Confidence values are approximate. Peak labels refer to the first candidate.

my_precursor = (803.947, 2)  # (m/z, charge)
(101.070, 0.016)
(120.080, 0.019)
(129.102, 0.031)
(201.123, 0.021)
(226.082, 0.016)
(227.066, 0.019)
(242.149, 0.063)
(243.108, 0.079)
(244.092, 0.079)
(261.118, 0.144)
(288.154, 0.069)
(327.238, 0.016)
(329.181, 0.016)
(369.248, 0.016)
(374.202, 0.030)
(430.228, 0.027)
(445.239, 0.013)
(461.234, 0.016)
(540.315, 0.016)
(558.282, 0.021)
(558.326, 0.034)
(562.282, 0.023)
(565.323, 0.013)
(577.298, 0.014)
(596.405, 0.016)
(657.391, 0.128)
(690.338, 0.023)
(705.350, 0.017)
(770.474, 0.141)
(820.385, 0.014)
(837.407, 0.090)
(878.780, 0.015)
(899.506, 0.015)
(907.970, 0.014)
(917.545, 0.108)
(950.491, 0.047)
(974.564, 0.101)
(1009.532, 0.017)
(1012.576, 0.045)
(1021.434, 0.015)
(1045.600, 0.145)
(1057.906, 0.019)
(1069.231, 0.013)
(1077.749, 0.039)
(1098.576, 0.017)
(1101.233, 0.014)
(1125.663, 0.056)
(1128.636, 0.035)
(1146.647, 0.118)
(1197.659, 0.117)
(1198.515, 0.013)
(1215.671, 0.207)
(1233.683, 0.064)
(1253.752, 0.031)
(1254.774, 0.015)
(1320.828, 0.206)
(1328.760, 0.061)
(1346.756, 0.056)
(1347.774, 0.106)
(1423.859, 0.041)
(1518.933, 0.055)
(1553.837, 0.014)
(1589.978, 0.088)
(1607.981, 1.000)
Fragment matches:
261.12 → y2
374.20 → y3
461.23 → y4
562.28 → y5
690.34 → y7
837.41 → y8
950.49 → y9
445.24 → b5
558.33 → b6
657.39 → b7
770.47 → b8
917.55 → b9
974.56 → b10
1045.60 → b11
1146.65 → b12
1233.68 → b13
1346.76 → b14
243.11 → y2-H2O
244.09 → y2-NH3
820.39 → y8-NH3
540.32 → b6-H2O
1128.64 → b12-H2O
1215.67 → b13-H2O
1328.76 → b14-H2O
201.12 → int(SL)
329.18 → int(SLQ)
430.23 → int(TSLQ)
101.07 → imm(Q)
120.08 → imm(F)
Match: GTTGKLVIFGATSLQN, almost certain
Modifications: none
Formula: C71H119N19O23
Bonds covered: 10 of 15
Species: Bos taurus
Order not shown by the fragments: G1-K5, Q15-N16
Looks chimeric with: LAGLKILRVINEPTA, 2+, precursor 804.50. Ions: b3 242.15, y3 288.15, y9 1012.58, b10 1077.75, y10 1125.66, y11 1253.75, b12 1320.83, y13 1423.86, b14 1518.93

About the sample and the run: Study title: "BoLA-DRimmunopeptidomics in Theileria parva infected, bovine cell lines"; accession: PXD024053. Origin (species): Bos taurus. The peptides were analyzed without enzymatic digestion.